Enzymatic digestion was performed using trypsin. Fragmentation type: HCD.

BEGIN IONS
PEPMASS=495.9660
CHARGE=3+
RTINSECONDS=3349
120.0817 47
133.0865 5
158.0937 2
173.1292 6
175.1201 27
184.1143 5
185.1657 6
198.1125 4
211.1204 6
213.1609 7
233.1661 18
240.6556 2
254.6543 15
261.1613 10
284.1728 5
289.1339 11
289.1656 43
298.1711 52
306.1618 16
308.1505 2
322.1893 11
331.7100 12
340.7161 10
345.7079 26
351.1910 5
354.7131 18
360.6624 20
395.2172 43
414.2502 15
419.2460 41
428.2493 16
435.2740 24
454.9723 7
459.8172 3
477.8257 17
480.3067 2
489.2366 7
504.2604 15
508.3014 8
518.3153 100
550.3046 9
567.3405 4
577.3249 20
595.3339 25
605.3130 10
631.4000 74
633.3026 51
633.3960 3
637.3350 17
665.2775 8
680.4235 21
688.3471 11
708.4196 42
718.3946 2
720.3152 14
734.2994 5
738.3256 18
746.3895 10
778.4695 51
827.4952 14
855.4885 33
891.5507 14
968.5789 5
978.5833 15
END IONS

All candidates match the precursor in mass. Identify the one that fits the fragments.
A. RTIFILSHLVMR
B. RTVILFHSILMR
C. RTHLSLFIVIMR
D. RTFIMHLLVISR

C, which is RTHLSLFIVIMR. Ion matches (b and y): 7 for A, 3 for B, 19 for C and 3 for D.

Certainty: firm, 99%
Annotation:
- 120.0817: imm. F
- 158.0937: y1-NH3
- 175.1201: y1
- 185.1657: int(IV-CO)
- 198.1125: b3++
- 213.1609: int(IV)
- 233.1661: int(LF-CO)
- 254.6543: b4++
- 261.1613: int(LF)
- 289.1339: y2-NH3
- 289.1656: b5-H2O++
- 298.1711: b5++
- 306.1618: y2
- 345.7079: b6-H2O++
- 354.7131: b6++
- 395.2172: b3
- 419.2460: y3
- 428.2493: b7++
- 480.3067: a4
- 508.3014: b4
- 518.3153: y4
- 567.3405: a5
- 577.3249: b5-H2O
- 595.3339: b5
- 631.4000: y5
- 680.4235: a6
- 708.4196: b6
- 778.4695: y6
- 827.4952: a7
- 855.4885: b7
- 891.5507: y7
- 968.5789: b8
- 978.5833: y8